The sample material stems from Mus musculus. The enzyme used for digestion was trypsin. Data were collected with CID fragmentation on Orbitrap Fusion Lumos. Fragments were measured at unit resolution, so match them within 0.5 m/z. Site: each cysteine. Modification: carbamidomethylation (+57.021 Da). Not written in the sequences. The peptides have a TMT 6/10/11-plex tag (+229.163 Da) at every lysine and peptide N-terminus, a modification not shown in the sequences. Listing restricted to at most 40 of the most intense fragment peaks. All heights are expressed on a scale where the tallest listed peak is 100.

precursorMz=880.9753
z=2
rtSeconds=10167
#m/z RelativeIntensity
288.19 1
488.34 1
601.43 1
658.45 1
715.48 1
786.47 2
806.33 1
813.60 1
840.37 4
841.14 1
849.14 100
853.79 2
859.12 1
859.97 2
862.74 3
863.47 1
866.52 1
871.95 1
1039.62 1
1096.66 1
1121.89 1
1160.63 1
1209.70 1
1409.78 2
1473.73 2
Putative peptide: EELNM[+15.9949]IQGALELR (fairly high, 90%)
Modifications: oxidation on M5; Error: +1.1 ppm; Matched intensity: 3%; Cleavages seen: 3 of 12; Protein match: Metal transporter CNNM4 (Cnnm4, Q69ZF7); Observed mass: 1759.936 Da; Residues the ladder does not order: E1-E2, L3-N4, M5-E11, L12-R13
Ions assigned: {"b(2)": 488.34, "b(4)": 715.48, "b(11)": 1473.73}